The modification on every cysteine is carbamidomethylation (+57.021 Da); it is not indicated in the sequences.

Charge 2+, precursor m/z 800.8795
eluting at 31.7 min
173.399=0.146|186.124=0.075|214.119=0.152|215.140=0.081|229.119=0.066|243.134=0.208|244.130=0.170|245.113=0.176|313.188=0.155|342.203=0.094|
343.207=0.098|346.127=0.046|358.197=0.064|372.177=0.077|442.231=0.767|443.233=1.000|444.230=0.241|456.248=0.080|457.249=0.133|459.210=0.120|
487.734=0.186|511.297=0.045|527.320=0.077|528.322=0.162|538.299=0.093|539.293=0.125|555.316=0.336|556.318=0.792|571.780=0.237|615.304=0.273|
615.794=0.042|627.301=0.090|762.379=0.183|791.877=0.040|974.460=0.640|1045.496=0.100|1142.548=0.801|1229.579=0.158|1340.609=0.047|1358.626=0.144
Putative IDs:
1) IEESPAPDFPDEVR - firm
Elemental formula: C70H105N17O26
Precursor mass error: +1.7 ppm
Cleavages seen: 7 of 13
Source protein: biotin carboxylase (accA1, A0A0D8FYI1)
Termini: one end was not made by the enzyme
Order taken from the database: I1-E2, P7-D8, P10-R14
Fragment ions: {"y10+": 1142.55, "y8+": 974.46, "y5+": 615.30, "y10++": 571.78, "b2+": 243.13, "y8++": 487.73, "y6+": 762.38, "y11+": 1229.58, "y12+": 1358.63, "b4+": 459.21, "y9+": 1045.50, "b6+": 627.30, "a2+": 215.14, "b3+": 372.18, "y12-H2O+": 1340.61, "EES internal": 346.13, "precursor-H2O++": 791.88}

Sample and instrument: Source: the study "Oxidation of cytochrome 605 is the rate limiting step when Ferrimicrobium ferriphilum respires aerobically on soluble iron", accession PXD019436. The sample was prepared from Ferrimicrobium acidiphilum DSM 19497. Digestion protease: trypsin. Which instrument and fragmentation? Orbitrap Fusion and HCD.